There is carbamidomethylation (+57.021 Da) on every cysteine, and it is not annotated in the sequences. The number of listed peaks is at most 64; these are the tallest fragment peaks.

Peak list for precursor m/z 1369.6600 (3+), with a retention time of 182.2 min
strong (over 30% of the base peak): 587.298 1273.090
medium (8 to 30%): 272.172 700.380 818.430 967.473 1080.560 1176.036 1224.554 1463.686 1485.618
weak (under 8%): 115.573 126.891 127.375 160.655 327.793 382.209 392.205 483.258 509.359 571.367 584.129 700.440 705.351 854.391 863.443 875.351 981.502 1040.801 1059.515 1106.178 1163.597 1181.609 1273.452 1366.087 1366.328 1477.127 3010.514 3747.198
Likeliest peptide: LLEGYEIYVTPGVQPPPPQMGEIISCCGGTYLPSMPR, probability 0.90
Monoisotopic mass: 4105.9662 Da; Precursor mass error: -1.9 ppm
Peak labels: 1273.090 is y23²⁺ | 587.298 is y5 | 1176.036 is y21²⁺ | 1463.686 is y27²⁺ | 272.172 is y2 | 1224.554 is y22²⁺ | 700.380 is y6 | 1485.618 is y13 | 1080.560 is b9 | 818.430 is b7 | 1181.609 is b10 | 863.443 is y7 | 1163.597 is b10-H2O | 382.209 is PGVQ internal | 705.351 is b6 | 981.502 is b8

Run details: The analysed material came from Homo sapiens. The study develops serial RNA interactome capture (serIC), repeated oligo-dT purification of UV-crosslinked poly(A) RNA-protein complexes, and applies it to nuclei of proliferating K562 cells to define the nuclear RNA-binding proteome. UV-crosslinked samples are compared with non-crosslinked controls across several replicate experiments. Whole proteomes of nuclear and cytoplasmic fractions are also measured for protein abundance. Sample details: strain: K562; material: nuclear fraction; extract: total protein; method: nanoLC-MS/MS Q Exactive Plus, data-dependent. Enzyme used for proteolysis: trypsin. Frag. method: HCD.